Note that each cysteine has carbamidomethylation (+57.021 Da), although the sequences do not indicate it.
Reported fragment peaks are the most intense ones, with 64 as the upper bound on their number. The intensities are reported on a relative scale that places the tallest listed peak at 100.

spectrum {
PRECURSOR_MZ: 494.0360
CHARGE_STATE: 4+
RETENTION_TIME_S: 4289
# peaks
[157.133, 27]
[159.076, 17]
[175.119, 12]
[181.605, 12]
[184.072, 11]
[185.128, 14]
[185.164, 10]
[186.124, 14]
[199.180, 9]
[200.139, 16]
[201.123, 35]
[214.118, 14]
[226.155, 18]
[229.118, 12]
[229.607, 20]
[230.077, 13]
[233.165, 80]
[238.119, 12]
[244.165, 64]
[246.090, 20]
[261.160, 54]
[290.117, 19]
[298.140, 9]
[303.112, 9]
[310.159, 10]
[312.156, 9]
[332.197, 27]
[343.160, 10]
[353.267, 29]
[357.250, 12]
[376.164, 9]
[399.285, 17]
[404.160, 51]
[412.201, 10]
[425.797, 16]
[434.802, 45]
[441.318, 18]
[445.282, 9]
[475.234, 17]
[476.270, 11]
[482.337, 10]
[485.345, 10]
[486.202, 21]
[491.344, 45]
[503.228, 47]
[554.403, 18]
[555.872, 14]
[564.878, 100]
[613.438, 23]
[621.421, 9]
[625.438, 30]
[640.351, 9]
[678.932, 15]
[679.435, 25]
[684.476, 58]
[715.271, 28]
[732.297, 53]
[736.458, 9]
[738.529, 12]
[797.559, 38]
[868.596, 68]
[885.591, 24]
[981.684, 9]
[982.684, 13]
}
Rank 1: TGMNVNDIFLAIAKKLPK [very strong]
Formula: C90H153N23O24S; Calculated mass: 1972.1180 Da; Bond coverage: 15 of 17; Protein match: Ras-related protein Rab5 (Rab5, Q9V3I2); Position in protein: 175-192; Precursor neutral mass: 1972.115 Da
Ions assigned: int LA-CO = 157.133, b_2 = 159.076, int LA = 185.128, int NV-CO = 186.124, int AK = 200.139, int DI-CO = 201.123, int NV = 214.118, y_2-H2O = 226.155, int DI = 229.118, int ND = 230.077, int IF-CO = 233.165, y_2 = 244.165, int MN = 246.090, int IF = 261.160, b_3 = 290.117, int GMN = 303.112, int FLA = 332.197, int NDI = 343.160, y_3 = 357.250, a_4 = 376.164, y_7++ = 399.285, b_4 = 404.160, y_8++ = 434.802, int IAKK = 441.318, int IFLA = 445.282, a_5 = 475.234, y_4 = 485.345, b_5-NH3 = 486.202, y_9++ = 491.344, b_5 = 503.228, y_10++ = 564.878, y_5 = 613.438, y_11++ = 621.421, y_12++ = 678.932, y_6 = 684.476, b_7-NH3 = 715.271, b_7 = 732.297, y_7 = 797.559, y_8 = 868.596, y_9 = 981.684

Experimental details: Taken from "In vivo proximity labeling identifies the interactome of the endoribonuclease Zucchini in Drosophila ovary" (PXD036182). The sample was sourced from Drosophila melanogaster. Sample details: material: ovary; genotype: transgenic Zucchini-TurboID; treatment: bait: Zucchini-TurboID; extract: streptavidin-enriched biotinylated peptides. Cleaved with trypsin. The fragmentation method was HCD, and the measurements were made on Orbitrap Eclipse.